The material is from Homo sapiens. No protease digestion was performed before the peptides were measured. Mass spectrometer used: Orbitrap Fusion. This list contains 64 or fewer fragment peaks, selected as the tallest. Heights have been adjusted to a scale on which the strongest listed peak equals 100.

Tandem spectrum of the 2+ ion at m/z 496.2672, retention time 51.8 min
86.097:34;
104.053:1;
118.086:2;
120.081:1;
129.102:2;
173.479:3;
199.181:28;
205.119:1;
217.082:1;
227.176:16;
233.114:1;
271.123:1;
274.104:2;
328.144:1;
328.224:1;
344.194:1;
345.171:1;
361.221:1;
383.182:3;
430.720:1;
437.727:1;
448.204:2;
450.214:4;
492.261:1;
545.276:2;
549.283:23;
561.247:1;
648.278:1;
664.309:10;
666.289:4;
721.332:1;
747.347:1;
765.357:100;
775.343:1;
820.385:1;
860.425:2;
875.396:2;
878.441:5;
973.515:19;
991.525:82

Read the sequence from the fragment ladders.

With m/z 496.2672 and charge 2+, the precursor has a neutral mass of 990.520 Da.

y series | from C-terminus | start H2O + H+ (19.018):
y1 118.086: +99.068 = V
y2 205.119: +87.033 = S
y3 361.221: +156.102 = R
y4 492.261: +131.040 = M
y5 549.283: +57.022 = G
y6 664.309: +115.026 = D
y7 765.357: +101.048 = T
y8 878.441: +113.084 = L/I
MH+ exceeds the last y ion by 113.09, corresponding to L/I

b ladder as read from the N-terminus, with a proton (1.007) as the base:
b2 227.176: +226.169 = a mass that would fit L/I + L/I
b3 328.224: +101.048 = T

Calculated mass 990.517 Da; matched peptide LITDGMRSV. The mass differences alone cannot distinguish L from I.

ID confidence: 99%
Matched peaks:
765.357  y7
991.525  parent
86.097  immonium L/I
199.181  a2
549.283  y5
227.176  b2
664.309  y6
878.441  y8
383.182  y7^2
274.104  int TDG
118.086  y1
860.425  y8-H2O
328.224  b3
344.194  y3-NH3
747.347  y7-H2O
430.720  y8-H2O^2
361.221  y3
217.082  int TD
492.261  y4
104.053  immonium M
437.727  b8^2
205.119  y2
345.171  int GMR